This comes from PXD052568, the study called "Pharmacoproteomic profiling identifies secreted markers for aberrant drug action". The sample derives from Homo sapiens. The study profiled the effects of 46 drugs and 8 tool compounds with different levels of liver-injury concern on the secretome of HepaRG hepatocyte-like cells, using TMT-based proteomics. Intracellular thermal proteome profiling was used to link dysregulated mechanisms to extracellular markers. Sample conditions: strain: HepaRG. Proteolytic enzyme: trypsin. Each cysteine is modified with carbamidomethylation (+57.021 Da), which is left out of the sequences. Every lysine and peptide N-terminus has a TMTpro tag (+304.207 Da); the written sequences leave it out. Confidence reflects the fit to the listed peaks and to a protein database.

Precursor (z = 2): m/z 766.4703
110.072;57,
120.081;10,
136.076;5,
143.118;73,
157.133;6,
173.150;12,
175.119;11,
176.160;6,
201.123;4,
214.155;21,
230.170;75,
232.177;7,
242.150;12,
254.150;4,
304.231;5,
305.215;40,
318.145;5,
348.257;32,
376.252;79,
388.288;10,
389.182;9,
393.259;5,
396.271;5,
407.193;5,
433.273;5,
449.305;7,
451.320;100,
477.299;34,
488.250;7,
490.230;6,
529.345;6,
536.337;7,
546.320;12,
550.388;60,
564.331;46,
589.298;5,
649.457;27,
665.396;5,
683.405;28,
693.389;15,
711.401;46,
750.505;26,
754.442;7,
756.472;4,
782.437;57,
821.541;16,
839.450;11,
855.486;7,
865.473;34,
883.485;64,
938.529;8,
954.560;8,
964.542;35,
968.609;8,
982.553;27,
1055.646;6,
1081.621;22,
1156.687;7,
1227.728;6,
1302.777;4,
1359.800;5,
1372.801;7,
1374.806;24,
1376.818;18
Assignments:
451.320 → y1
550.388 → y2
649.457 → y3
750.505 → y4
821.541 → y5
968.609 → y6
1055.646 → y7
1156.687 → y8
376.252 → b1
477.299 → b2
564.331 → b3
711.401 → b4
782.437 → b5
883.485 → b6
982.553 → b7
1081.621 → b8
546.320 → b3-H2O
693.389 → b4-H2O
865.473 → b6-H2O
964.542 → b7-H2O
348.257 → a1
449.305 → a2
536.337 → a3
683.405 → a4
754.442 → a5
855.486 → a6
954.560 → a7
201.123 → int(TV)
407.193 → int(TSFA)
120.081 → immonium F
305.215 → whole tag
Candidate sequences:
  ATSFATVVK (prob. 0.99)
Modified residues: only the fixed ones | Molecular formula: C58[13C]14H120N12[15N]4O19 | Monoisotopic mass: 1530.9267 Da | Precursor mass error: -0.4 ppm | Intensity explained: 66% | Cleavages seen: 8 of 8 | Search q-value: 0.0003 | Protein's organism: Homo sapiens | Precursor neutral mass: 1530.926 Da | Order taken from the database: none